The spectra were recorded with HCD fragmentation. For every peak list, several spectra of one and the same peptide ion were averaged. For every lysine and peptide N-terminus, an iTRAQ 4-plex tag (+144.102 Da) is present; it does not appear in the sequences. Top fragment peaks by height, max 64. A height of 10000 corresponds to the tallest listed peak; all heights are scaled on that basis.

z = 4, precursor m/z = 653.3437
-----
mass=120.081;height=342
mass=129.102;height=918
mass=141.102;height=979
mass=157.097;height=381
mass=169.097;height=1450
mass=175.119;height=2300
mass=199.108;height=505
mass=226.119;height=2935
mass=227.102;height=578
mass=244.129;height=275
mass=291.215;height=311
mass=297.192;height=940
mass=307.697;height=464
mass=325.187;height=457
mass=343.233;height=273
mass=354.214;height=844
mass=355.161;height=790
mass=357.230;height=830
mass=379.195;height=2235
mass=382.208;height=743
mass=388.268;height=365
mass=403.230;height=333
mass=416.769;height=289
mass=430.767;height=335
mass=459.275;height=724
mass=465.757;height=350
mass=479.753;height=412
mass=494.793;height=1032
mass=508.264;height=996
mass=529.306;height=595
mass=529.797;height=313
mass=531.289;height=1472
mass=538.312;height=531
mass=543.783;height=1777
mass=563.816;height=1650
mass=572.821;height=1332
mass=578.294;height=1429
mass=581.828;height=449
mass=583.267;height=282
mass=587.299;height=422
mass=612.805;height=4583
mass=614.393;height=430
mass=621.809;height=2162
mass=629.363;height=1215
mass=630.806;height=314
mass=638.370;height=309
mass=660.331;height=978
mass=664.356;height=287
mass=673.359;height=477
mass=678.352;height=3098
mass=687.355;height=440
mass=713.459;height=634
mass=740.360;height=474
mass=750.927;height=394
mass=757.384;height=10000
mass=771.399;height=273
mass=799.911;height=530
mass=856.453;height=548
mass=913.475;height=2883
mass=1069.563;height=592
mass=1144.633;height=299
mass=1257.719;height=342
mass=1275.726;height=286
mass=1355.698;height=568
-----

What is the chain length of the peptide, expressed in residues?
Its length is 22 residues.

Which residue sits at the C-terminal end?
Arginine, R.

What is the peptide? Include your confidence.
KQS[+79.9663]VFGASSLPAGVGVPEQLDR
Assignment confidence: 99%
Not ruled out: -

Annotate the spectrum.
120.081	F immonium
129.102	internal GV-CO
141.102	internal PA-CO
157.097	internal GV
169.097	internal PA
175.119	y1
199.108	internal PE-CO
226.119	internal PAG
227.102	internal PE
307.697	b3-H3PO4^2
325.187	internal PAGV
355.161	internal PEQ
357.230	b4-H3PO4^2
379.195	y6^2
382.208	internal PAGVG
403.230	y3
430.767	b5-H3PO4^2
459.275	b6-H3PO4^2
479.753	b5^2
494.793	b7-H3PO4^2
508.264	b6^2
531.289	y4
538.312	b8-H3PO4^2
543.783	b7^2
578.294	b8-H2O^2
581.828	b9-H3PO4^2
583.267	internal PEQLD
587.299	b8^2
621.809	b9-H2O^2
638.370	b10-H3PO4^2
660.331	y5
678.352	b10-H2O^2
687.355	b10^2
713.459	b4-H3PO4
740.360	y6-NH3
750.927	b13-H3PO4^2
757.384	y6
771.399	b12^2
799.911	b13^2
856.453	y7
913.475	y8
1069.563	y10
1275.726	b10-H3PO4
1355.698	b10-H2O